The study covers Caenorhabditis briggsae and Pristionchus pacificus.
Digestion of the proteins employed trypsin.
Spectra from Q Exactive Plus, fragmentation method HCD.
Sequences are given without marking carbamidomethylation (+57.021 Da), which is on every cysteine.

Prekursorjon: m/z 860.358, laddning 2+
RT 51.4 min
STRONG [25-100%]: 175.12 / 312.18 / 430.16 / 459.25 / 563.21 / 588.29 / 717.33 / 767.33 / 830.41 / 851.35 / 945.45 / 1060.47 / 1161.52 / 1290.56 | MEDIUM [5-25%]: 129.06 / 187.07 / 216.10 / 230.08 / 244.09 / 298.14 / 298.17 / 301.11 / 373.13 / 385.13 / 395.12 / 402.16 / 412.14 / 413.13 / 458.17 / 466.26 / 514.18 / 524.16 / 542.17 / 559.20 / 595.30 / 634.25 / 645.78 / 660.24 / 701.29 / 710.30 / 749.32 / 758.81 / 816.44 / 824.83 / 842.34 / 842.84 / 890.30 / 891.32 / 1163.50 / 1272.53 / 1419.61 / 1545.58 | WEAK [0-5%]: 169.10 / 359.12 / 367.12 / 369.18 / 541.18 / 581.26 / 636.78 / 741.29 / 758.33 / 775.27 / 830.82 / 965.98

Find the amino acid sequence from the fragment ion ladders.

For precursor m/z 860.358 and charge 2+: neutral mass 1718.701 Da.

y series (read from the C-terminus; start 19.018, water plus a proton):
y1 175.12: +156.10 = R
y2 312.18: +137.06 = H
y3 459.25: +147.07 = F
y4 588.29: +129.04 = E
y5 717.33: +129.04 = E
y6 830.41: +113.08 = L/I
y7 945.45: +115.04 = D
y8 1060.47: +115.02 = D
y9 1161.52: +101.05 = T
y10 1290.56: +129.04 = E
y11 1419.61: +129.05 = E
Remainder from the last y ion to MH+: 300.10 = residues not identified by this step

Here is the b series, read from the N-terminus and starting from a proton (1.007):
b? 187.07: +186.06 = a gap consistent with W, or A + D, or E + G
b? 301.11: +114.04 = N
b? 430.16: +129.05 = E
b? 559.20: +129.04 = E
b? 660.24: +101.04 = T
b? 775.27: +115.03 = D
b? 890.30: +115.03 = D
b? 1545.58: +655.28 = residues not identified by this step
Spacing between the final b ion and MH+ minus water: 156.12 = R

That gives {186.06}NEETDDLEEFHR; these steps do not settle the rest. Each L may be isoleucine.

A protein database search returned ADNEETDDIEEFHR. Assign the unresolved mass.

186.06: AD, 186.064 by calculation
Calculated mass 1718.702 Da; observed 1718.701 Da.

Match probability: 99%
Peak labels: 175.12 (y1); 187.07 (b2); 216.10 (int(NE-CO)); 230.08 (int(DN)); 244.09 (int(NE)); 301.11 (b3); 312.18 (y2); 359.12 (int(DNE)); 373.13 (int(NEE)); 402.16 (a4); 412.14 (b4-H2O); 413.13 (b4-NH3); 430.16 (b4); 459.25 (y3); 541.18 (b5-H2O); 542.17 (b5-NH3); 559.20 (b5); 581.26 (y9^2); 588.29 (y4); 636.78 (y10-H2O^2); 645.78 (y10^2); 660.24 (b6); 701.29 (y11-H2O^2); 710.30 (y11^2); 717.33 (y5); 758.33 (y12-H2O^2); 758.81 (y12-NH3^2); 767.33 (y12^2); 775.27 (b7); 824.83 (y13^2); 830.41 (y6); 851.35 (p-H2O^2); 890.30 (b8); 945.45 (y7); 1060.47 (y8); 1161.52 (y9); 1272.53 (y10-H2O); 1290.56 (y10); 1419.61 (y11); 1545.58 (b13)